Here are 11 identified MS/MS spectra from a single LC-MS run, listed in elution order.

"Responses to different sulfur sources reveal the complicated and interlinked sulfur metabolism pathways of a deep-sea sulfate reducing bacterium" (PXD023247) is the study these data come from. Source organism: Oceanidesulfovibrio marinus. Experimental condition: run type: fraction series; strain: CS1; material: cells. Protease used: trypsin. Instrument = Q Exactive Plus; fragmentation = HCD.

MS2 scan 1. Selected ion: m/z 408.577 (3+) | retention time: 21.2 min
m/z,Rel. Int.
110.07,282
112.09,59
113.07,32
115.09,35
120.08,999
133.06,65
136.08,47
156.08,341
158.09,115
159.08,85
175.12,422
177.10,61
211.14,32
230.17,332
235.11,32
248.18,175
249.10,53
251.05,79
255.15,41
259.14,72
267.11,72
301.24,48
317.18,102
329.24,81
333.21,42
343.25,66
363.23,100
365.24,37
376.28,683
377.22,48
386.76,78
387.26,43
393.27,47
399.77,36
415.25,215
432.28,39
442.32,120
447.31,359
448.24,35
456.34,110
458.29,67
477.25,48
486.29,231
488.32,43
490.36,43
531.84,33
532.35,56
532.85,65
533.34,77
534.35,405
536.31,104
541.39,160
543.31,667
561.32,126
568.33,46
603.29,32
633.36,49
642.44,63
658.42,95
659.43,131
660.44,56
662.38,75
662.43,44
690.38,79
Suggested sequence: (+229.16)-GGAAGFSAK(+229.16)
How sure: near certain, 99%
Alternative assignments: none
Modified residues: a TMT 6/10/11-plex tag on the N-terminus and a TMT 6/10/11-plex tag on K9
Monoisotopic mass: 1222.7076 Da
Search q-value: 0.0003
Taxon: Oceanidesulfovibrio marinus
Assigned peaks: 120.08 -> imm(F), 159.08 -> int(SA), 230.17 -> intact tag, 235.11 -> int(FS), 376.28 -> y1, 387.26 -> a3, 415.25 -> b3, 447.31 -> y2, 486.29 -> b4, 534.35 -> y3, 543.31 -> b5, 662.38 -> a6, 690.38 -> b6

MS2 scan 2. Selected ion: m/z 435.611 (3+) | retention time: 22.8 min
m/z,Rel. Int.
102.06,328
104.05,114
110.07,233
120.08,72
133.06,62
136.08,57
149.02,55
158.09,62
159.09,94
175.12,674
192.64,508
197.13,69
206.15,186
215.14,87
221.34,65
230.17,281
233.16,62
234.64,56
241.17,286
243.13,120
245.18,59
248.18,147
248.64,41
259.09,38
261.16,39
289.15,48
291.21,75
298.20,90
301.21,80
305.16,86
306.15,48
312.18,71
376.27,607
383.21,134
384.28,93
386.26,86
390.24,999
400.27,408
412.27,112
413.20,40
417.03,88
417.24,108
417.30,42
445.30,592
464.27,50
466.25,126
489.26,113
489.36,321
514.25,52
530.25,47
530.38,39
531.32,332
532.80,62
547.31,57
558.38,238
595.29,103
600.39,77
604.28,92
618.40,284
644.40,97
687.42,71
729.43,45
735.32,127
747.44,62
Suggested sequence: SK(+229.16)LEELK(+229.16)
How sure: near certain, 98%
Alternative assignments: none
Modified residues: a TMT 6/10/11-plex tag on K2 and a TMT 6/10/11-plex tag on K7
Monoisotopic mass: 1303.8117 Da
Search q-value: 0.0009
Taxon: Oceanidesulfovibrio marinus
Assigned peaks: 102.06 -> imm(E), 230.17 -> intact tag, 245.18 -> y2++, 376.27 -> y1, 417.30 -> a2, 445.30 -> b2, 489.36 -> y2, 530.38 -> a3, 558.38 -> b3, 600.39 -> y3-H2O, 618.40 -> y3, 687.42 -> b4, 729.43 -> y4-H2O, 747.44 -> y4

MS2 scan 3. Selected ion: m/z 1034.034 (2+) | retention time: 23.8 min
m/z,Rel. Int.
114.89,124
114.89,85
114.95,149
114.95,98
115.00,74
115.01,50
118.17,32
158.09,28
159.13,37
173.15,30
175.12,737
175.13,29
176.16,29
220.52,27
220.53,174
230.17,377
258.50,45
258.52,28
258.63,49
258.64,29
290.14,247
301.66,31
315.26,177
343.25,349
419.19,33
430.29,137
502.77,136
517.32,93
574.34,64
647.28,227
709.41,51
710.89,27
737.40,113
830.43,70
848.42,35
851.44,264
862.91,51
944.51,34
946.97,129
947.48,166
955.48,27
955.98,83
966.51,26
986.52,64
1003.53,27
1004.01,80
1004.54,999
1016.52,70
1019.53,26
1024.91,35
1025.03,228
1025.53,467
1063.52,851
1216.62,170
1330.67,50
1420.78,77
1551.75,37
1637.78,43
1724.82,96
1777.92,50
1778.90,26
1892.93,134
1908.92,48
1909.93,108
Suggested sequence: (+229.16)-ISSGYNPDK(+229.16)PMEDR
How sure: near certain, 99%
Alternative assignments: none
Modified residues: a TMT 6/10/11-plex tag on the N-terminus and a TMT 6/10/11-plex tag on K9
Monoisotopic mass: 2066.0508 Da
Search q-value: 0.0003
Taxon: Oceanidesulfovibrio marinus
Assigned peaks: 158.09 -> y1-NH3, 175.12 -> y1, 230.17 -> intact tag, 290.14 -> y2, 315.26 -> a1, 343.25 -> b1, 419.19 -> y3, 430.29 -> b2, 517.32 -> b3, 574.34 -> b4, 647.28 -> y5, 709.41 -> a5, 710.89 -> b9++, 737.40 -> b5, 851.44 -> b6, 862.91 -> y13++, 946.97 -> b13++, 947.48 -> b13++ isotope, 986.52 -> y6-H2O, 1004.54 -> y6, 1025.03 -> precursor-H2O++, 1025.53 -> precursor-NH3++, 1063.52 -> b8, 1216.62 -> y8, 1330.67 -> y9, 1420.78 -> b9, 1637.78 -> y12, 1724.82 -> y13, 1777.92 -> b12, 1892.93 -> b13

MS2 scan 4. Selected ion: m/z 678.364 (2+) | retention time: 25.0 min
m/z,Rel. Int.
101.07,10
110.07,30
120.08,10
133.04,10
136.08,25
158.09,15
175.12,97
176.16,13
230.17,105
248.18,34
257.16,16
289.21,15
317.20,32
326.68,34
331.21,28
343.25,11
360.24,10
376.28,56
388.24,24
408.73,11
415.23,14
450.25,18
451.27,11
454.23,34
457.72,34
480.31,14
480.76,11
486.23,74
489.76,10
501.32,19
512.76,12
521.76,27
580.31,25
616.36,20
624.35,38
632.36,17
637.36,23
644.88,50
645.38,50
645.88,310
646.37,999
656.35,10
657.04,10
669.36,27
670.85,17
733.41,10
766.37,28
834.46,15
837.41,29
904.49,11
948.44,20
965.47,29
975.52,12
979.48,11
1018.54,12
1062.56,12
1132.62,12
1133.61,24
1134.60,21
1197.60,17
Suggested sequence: (+229.16)-SALMTTTM(+15.99)VR
How sure: very likely, 85%
Alternative assignments: none of these (long shot, 15%)
Modified residues: a TMT 6/10/11-plex tag on the N-terminus and oxidation on M8
Monoisotopic mass: 1354.7151 Da
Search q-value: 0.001
Assigned peaks: 158.09 -> y1-NH3, 175.12 -> y1, 230.17 -> intact tag, 257.16 -> y2-NH3, 289.21 -> a1, 317.20 -> b1, 360.24 -> a2, 388.24 -> b2, 501.32 -> b3, 632.36 -> b4, 646.37 -> precursor-CH4SO++, 669.36 -> precursor-H2O++, 733.41 -> b5, 834.46 -> b6, 904.49 -> y8-CH4SO, 975.52 -> y9-CH4SO, 1018.54 -> b8-CH4SO

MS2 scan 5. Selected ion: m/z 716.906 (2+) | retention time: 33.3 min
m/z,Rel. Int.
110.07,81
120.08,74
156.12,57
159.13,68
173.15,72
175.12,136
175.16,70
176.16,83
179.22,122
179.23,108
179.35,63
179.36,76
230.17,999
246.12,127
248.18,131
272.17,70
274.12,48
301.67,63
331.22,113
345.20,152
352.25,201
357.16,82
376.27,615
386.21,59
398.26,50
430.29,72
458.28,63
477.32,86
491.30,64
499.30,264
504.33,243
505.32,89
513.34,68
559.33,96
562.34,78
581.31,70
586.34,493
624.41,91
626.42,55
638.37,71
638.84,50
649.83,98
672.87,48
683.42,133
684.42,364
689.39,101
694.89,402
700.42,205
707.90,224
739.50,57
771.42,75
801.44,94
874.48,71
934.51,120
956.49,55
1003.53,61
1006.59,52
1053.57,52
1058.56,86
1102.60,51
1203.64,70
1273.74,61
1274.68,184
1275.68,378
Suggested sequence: (+229.16)-TVEFVETK(+229.16) and a sodium ion in place of a proton (+21.982 Da), position not fixed by the fragments
How sure: very likely, 90%
Alternative assignments: none
Taxon: Oceanidesulfovibrio marinus
Assigned peaks: 120.08 -> imm(F), 230.17 -> intact tag, 331.22 -> b1, 376.27 -> y1, 430.29 -> b2, 477.32 -> y2, 559.33 -> b3, 707.90 -> precursor-H2O++, 874.48 -> y5, 956.49 -> b6, 1003.53 -> y6, 1102.60 -> y7

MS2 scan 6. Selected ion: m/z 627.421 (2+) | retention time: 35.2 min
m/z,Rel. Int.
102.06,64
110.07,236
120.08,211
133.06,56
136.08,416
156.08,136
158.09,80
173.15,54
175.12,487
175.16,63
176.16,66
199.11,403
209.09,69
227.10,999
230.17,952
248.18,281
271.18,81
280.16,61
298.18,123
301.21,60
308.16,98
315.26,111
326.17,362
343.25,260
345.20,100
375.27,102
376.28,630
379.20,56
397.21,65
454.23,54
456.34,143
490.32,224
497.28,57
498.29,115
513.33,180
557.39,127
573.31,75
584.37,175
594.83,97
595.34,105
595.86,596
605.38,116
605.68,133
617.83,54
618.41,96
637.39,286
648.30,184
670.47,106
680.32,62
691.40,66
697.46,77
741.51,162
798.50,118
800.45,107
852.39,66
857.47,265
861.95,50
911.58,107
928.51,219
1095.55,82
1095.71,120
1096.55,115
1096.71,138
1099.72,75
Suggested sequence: (+229.16)-LLTLAHK(+229.16)
How sure: near certain, 99%
Alternative assignments: none
Modified residues: a TMT 6/10/11-plex tag on the N-terminus and a TMT 6/10/11-plex tag on K7
Monoisotopic mass: 1252.8273 Da
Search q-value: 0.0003
Taxon: Oceanidesulfovibrio marinus
Assigned peaks: 110.07 -> imm(H), 230.17 -> intact tag, 315.26 -> a1, 343.25 -> b1, 376.28 -> y1, 456.34 -> b2, 513.33 -> y2, 557.39 -> b3, 584.37 -> y3, 618.41 -> precursor-H2O++, 670.47 -> b4, 697.46 -> y4, 741.51 -> b5, 798.50 -> y5, 911.58 -> y6

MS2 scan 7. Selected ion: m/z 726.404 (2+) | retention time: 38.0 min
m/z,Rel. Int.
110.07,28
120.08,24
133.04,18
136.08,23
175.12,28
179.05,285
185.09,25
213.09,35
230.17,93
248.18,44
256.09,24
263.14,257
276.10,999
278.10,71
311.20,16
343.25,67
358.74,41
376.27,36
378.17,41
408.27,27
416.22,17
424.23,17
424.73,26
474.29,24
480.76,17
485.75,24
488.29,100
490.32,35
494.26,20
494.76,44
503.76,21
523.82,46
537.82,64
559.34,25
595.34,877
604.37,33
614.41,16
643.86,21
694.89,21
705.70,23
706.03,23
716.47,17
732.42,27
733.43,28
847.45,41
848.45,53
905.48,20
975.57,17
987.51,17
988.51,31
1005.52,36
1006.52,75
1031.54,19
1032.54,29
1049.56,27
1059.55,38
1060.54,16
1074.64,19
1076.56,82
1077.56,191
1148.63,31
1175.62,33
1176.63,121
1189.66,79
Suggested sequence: (+229.16)-K(+229.16)EVC(+57.02)VDPF
How sure: very likely, 95%
Alternative assignments: none
Modified residues: a TMT 6/10/11-plex tag on the N-terminus, a TMT 6/10/11-plex tag on K1 and carbamidomethylation on C4
Monoisotopic mass: 1450.7896 Da
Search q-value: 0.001
Taxon: Oceanidesulfovibrio marinus
Assigned peaks: 120.08 -> imm(F), 133.04 -> imm(C(cam)), 230.17 -> intact tag, 263.14 -> y2, 378.17 -> y3, 488.29 -> b4++, 537.82 -> b5++, 595.34 -> b6++, 643.86 -> b7++, 716.47 -> b2, 975.57 -> b4, 1074.64 -> b5, 1189.66 -> b6

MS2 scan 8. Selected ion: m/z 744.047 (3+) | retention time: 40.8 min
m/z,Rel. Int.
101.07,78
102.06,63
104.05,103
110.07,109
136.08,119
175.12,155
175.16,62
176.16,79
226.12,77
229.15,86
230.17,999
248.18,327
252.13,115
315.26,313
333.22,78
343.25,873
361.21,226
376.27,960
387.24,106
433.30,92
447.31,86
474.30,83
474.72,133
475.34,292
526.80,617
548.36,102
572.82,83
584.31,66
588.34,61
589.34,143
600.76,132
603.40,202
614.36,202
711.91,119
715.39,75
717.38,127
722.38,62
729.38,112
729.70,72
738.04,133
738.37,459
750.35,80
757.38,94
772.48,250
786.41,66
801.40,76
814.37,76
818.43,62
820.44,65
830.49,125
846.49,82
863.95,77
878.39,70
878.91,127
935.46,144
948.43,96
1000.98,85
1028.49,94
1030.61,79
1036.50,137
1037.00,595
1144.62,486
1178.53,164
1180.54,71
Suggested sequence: (+229.16)-MLNETMNDALNEQVK(+229.16) plus a sodium ion in place of a proton (+21.982 Da), site not determined
How sure: very likely, 90%
Alternative assignments: none
Taxon: Oceanidesulfovibrio marinus
Assigned peaks: 101.07 -> imm(Q), 102.06 -> imm(E), 104.05 -> imm(M), 230.17 -> intact tag, 333.22 -> a1, 361.21 -> b1, 376.27 -> y1, 474.30 -> b2, 475.34 -> y2, 584.31 -> y8++, 588.34 -> b3, 603.40 -> y3, 717.38 -> b4, 738.04 -> precursor-H2O+++, 738.37 -> precursor-NH3+++, 757.38 -> y11++, 801.40 -> b5-NH3, 818.43 -> b5, 846.49 -> y5, 878.91 -> y13++, 935.46 -> y14++, 1030.61 -> y7

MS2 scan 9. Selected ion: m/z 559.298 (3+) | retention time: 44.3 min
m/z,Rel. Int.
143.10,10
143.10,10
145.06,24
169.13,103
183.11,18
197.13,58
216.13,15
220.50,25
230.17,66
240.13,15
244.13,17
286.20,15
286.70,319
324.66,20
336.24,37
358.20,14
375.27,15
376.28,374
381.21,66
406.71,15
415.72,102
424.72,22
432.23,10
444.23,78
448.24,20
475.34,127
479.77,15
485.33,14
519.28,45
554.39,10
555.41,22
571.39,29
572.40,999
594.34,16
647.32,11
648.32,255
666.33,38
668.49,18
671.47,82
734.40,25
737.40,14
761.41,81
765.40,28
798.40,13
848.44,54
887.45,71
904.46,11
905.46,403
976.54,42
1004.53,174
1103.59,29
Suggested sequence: (+229.16)-SDFSVIGM(+15.99)W(+31.99)K(+229.16)
How sure: very likely, 90%
Alternative assignments: none
Modified residues: a TMT 6/10/11-plex tag on the N-terminus, oxidation on M8, dioxidation on W9 and a TMT 6/10/11-plex tag on K10
Monoisotopic mass: 1674.8693 Da
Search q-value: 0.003
Taxon: Oceanidesulfovibrio marinus
Assigned peaks: 230.17 -> intact tag, 376.28 -> y1, 432.23 -> b2, 594.34 -> y2, 648.32 -> b4-H2O, 666.33 -> b4, 734.40 -> y4-CH4SO, 737.40 -> a5, 765.40 -> b5, 798.40 -> y4

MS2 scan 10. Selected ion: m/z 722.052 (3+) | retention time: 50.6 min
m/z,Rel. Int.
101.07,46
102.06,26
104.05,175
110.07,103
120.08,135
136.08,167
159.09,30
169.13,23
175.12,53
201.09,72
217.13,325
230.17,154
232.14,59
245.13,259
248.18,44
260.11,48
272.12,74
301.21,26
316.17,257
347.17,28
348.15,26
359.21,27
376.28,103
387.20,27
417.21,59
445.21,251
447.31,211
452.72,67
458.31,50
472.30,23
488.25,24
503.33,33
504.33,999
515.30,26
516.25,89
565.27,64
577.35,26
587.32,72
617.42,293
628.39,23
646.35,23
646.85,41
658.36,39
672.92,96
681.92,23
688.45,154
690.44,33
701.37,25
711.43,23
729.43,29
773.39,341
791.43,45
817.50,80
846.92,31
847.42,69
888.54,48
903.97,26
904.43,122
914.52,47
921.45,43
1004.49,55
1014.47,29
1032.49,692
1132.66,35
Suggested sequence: (+229.16)-EIDADMQPFAEALGK(+229.16)A
How sure: near certain, 99%
Alternative assignments: none
Modified residues: a TMT 6/10/11-plex tag on the N-terminus and a TMT 6/10/11-plex tag on K15
Monoisotopic mass: 2163.1288 Da
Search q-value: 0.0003
Taxon: Oceanidesulfovibrio marinus
Assigned peaks: 101.07 -> imm(Q), 102.06 -> imm(E), 104.05 -> imm(M), 120.08 -> imm(F), 201.09 -> int(AE), 217.13 -> int(PF-CO), 230.17 -> intact tag, 245.13 -> int(PF), 260.11 -> int(MQ), 272.12 -> int(AEA), 316.17 -> int(PFA), 348.15 -> int(FAE), 359.21 -> b1, 445.21 -> int(PFAE), 447.31 -> y2, 472.30 -> b2, 504.33 -> y3, 516.25 -> int(PFAEA), 587.32 -> b3, 617.42 -> y4, 658.36 -> b4, 688.45 -> y5, 773.39 -> b5, 817.50 -> y6, 846.92 -> y14++, 888.54 -> y7, 904.43 -> b6, 1004.49 -> a7, 1014.47 -> b7-H2O, 1032.49 -> b7, 1132.66 -> y9

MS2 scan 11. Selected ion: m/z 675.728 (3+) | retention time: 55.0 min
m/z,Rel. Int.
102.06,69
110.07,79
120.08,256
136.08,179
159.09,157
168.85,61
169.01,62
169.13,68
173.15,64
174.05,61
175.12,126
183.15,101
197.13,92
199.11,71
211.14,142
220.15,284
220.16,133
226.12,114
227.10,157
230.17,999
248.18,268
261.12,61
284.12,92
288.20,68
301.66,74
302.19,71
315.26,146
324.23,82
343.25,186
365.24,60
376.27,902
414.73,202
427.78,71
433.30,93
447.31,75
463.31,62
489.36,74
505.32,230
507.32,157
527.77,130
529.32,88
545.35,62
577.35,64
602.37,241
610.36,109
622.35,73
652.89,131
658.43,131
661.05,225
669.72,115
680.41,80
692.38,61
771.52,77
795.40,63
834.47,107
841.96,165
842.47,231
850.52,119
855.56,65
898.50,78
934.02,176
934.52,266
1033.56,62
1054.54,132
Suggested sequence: (+229.16)-ITTLITVPEGFPEK(+229.16) with a sodium ion in place of a proton (+21.982 Da) (unlocalised)
How sure: very likely, 90%
Alternative assignments: none
Taxon: Oceanidesulfovibrio marinus
Assigned peaks: 102.06 -> imm(E), 120.08 -> imm(F), 230.17 -> intact tag, 315.26 -> a1, 343.25 -> b1, 376.27 -> y1, 505.32 -> y2, 527.77 -> y7++, 545.35 -> b3, 602.37 -> y3, 658.43 -> b4, 669.72 -> precursor-H2O+++, 771.52 -> b5, 841.96 -> y13++, 842.47 -> y13++ isotope, 1054.54 -> y7